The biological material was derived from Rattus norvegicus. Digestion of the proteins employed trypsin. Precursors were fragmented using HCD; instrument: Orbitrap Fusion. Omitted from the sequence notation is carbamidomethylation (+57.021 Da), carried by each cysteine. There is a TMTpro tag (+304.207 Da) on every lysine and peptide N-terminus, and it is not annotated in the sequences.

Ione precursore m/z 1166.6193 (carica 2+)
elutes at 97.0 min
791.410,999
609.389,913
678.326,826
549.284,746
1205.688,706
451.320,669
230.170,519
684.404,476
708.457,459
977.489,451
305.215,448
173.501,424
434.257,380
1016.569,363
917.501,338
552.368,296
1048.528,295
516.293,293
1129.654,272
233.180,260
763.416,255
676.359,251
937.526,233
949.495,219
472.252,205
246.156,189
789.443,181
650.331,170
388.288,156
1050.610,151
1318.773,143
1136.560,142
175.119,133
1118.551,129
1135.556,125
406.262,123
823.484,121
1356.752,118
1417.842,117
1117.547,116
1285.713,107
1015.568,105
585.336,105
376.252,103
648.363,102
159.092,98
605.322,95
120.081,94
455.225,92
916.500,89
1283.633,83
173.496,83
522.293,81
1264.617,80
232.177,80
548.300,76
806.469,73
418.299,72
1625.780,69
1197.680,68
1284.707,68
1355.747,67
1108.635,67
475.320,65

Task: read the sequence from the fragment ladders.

The uncharged mass of the precursor at m/z 1166.6193 (2+) is 2331.224 Da.

The y ladder begins at 19.018 (water plus a proton) and is read from the C-terminus:
y1 451.320: +432.302 = K(+304.21)
y2 552.368: +101.048 = T
y3 609.389: +57.021 = G
y4 708.457: +99.068 = V
y5 823.484: +115.027 = D
y6 937.526: +114.042 = N
y7 1050.610: +113.084 = L/I
y8 1197.680: +147.070 = F
y9 1284.707: +87.027 = S
y10 1355.747: +71.040 = A
MH+ - last y ion: 976.48 = a gap, not read here

b series read N-terminus first; origin at a proton (1.007):
b1 434.257: +433.250 = E with the terminal +304.21
b2 549.284: +115.027 = D
b3 678.326: +129.042 = E
b4 791.410: +113.084 = L/I
b5 977.489: +186.079 = W
b6 1048.528: +71.039 = A
b7 1135.556: +87.028 = S

This spectrum was matched to EDELWASFLNDVGTK, which has a computed mass of 2331.224 Da. Note that the steps do not separate L from I.

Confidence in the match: very high
What each peak is: 120.081 -> Imm-F | 159.092 -> Imm-W | 305.215 -> tag ion | 406.262 -> a1 | 434.257 -> b1 | 451.320 -> y1 | 549.284 -> b2 | 552.368 -> y2 | 609.389 -> y3 | 650.331 -> a3 | 678.326 -> b3 | 708.457 -> y4 | 763.416 -> a4 | 791.410 -> b4 | 823.484 -> y5 | 937.526 -> y6 | 949.495 -> a5 | 977.489 -> b5 | 1048.528 -> b6 | 1050.610 -> y7 | 1117.547 -> b7-18 | 1118.551 -> b7-18+i | 1135.556 -> b7 | 1136.560 -> b7+i | 1197.680 -> y8 | 1264.617 -> b8-18 | 1284.707 -> y9 | 1355.747 -> y10